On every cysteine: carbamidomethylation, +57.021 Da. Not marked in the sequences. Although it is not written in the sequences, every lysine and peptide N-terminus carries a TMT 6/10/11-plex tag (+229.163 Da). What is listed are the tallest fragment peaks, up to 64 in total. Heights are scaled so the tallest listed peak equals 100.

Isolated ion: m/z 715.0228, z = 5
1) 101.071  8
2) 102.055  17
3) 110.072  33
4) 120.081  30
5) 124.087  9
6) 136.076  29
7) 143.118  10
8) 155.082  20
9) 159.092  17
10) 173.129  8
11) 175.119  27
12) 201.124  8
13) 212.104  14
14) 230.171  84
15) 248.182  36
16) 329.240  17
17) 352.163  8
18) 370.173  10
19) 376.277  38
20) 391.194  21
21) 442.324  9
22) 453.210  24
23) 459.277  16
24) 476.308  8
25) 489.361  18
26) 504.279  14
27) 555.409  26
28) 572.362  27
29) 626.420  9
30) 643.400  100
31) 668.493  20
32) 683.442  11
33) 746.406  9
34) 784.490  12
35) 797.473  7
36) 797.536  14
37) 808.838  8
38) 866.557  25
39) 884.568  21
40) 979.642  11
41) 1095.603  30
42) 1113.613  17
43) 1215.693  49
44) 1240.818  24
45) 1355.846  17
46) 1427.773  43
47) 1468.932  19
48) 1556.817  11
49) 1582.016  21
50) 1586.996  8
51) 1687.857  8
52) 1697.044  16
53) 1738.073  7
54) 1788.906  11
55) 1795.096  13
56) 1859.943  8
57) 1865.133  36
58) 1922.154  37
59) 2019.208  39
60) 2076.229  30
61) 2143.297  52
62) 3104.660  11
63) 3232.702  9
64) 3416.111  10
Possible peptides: {"TQIAPGSQTVLGIGPGPADLIDKVTGHLK": "near certain"}
Mods: only the fixed ones | Elemental formula: C152[13C]12H275N38[15N]3O46 | Theoretical neutral mass: 3570.0754 Da | Precursor mass error: +0.6 ppm | Intensity explained: 52% | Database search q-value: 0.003 | Taxon: Homo sapiens | Measured neutral mass: 3570.078 Da | Order not fixed by the main ion series: T1-Q2, P5-G6, S7-T9, V10-I13, P17-A18, K23-V24
Explained peaks:
1) 101.071  8 (imm Q)
2) 102.055  17 (unknown)
3) 110.072  33 (imm H)
4) 120.081  30 (unknown)
5) 124.087  9 (unknown)
6) 136.076  29 (unknown)
7) 143.118  10 (unknown)
8) 155.082  20 (int PG)
9) 159.092  17 (unknown)
10) 173.129  8 (int TV-28)
11) 175.119  27 (unknown)
12) 201.124  8 (int TV)
13) 212.104  14 (int GPG)
14) 230.171  84 (cleaved tag)
15) 248.182  36 (unknown)
16) 329.240  17 (unknown)
17) 352.163  8 (unknown)
18) 370.173  10 (int PGSQ)
19) 376.277  38 (y1)
20) 391.194  21 (unknown)
21) 442.324  9 (unknown)
22) 453.210  24 (unknown)
23) 459.277  16 (b2)
24) 476.308  8 (unknown)
25) 489.361  18 (y2)
26) 504.279  14 (unknown)
27) 555.409  26 (unknown)
28) 572.362  27 (b3)
29) 626.420  9 (y3)
30) 643.400  100 (b4)
31) 668.493  20 (unknown)
32) 683.442  11 (y4)
33) 746.406  9 (unknown)
34) 784.490  12 (y5)
35) 797.473  7 (b6)
36) 797.536  14 (unknown)
37) 808.838  8 (unknown)
38) 866.557  25 (unknown)
39) 884.568  21 (unknown)
40) 979.642  11 (unknown)
41) 1095.603  30 (b9-18)
42) 1113.613  17 (b9)
43) 1215.693  49 (unknown)
44) 1240.818  24 (y7)
45) 1355.846  17 (y8)
46) 1427.773  43 (unknown)
47) 1468.932  19 (y9)
48) 1556.817  11 (unknown)
49) 1582.016  21 (y10)
50) 1586.996  8 (unknown)
51) 1687.857  8 (unknown)
52) 1697.044  16 (y11)
53) 1738.073  7 (unknown)
54) 1788.906  11 (unknown)
55) 1795.096  13 (unknown)
56) 1859.943  8 (unknown)
57) 1865.133  36 (y13)
58) 1922.154  37 (y14)
59) 2019.208  39 (y15)
60) 2076.229  30 (y16)
61) 2143.297  52 (unknown)
62) 3104.660  11 (unknown)
63) 3232.702  9 (unknown)
64) 3416.111  10 (unknown)

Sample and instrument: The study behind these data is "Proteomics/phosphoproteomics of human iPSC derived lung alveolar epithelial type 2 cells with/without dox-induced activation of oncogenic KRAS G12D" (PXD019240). Sample: Homo sapiens. Sample details: strain: iPSC line with NKX2-1 GFP and SFTPC tdTomato reporters; material: iPSC-derived alveolar epithelial type 2 cells; genotype: doxycycline-inducible KRAS G12D in AAVS1; extract: whole proteome; tmt mix: doxycycline vs vehicle. For digestion, trypsin was used. Instrument for these spectra: Q Exactive HF-X. Note that fragments of known charge are reported as if singly charged.